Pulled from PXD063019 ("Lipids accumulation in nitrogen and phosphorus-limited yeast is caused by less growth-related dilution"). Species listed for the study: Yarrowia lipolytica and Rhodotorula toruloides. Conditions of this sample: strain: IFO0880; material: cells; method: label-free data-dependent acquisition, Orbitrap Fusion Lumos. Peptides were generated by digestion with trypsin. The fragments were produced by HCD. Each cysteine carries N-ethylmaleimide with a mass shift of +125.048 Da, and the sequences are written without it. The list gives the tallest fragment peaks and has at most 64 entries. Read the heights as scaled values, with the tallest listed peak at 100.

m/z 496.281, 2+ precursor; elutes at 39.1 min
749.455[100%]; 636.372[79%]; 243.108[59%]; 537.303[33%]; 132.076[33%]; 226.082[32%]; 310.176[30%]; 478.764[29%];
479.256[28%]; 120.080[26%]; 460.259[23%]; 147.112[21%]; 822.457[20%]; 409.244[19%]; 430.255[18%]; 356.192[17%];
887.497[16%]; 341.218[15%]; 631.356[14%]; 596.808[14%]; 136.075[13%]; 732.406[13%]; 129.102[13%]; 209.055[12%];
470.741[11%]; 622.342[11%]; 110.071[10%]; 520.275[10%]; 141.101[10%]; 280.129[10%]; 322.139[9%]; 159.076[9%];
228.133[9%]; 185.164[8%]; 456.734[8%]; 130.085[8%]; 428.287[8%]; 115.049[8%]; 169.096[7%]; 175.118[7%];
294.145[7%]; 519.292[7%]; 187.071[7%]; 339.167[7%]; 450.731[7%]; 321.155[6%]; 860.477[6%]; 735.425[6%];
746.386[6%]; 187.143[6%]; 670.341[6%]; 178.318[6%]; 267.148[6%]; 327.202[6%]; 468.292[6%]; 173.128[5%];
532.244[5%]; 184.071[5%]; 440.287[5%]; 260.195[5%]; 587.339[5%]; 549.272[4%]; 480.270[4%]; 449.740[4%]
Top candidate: NQLVQVYK - 0.99
Mods: none
Explained intensity: 50%
Bond coverage: 6 of 7
Measured neutral mass: 990.547 Da
Order taken from the database: N1-Q2
Assigned peaks:
147.11	y1
310.18	y2
409.24	y3
537.30	y4
636.37	y5
749.46	y6
243.11	b2
356.19	b3
129.10	y1-H2O
130.09	y1-NH3
519.29	y4-H2O
520.28	y4-NH3
226.08	b2-NH3
339.17	b3-NH3
228.13	int. VQ
327.20	int. VQV
341.22	int. QLV
440.29	int. LVQV
136.08	imm Y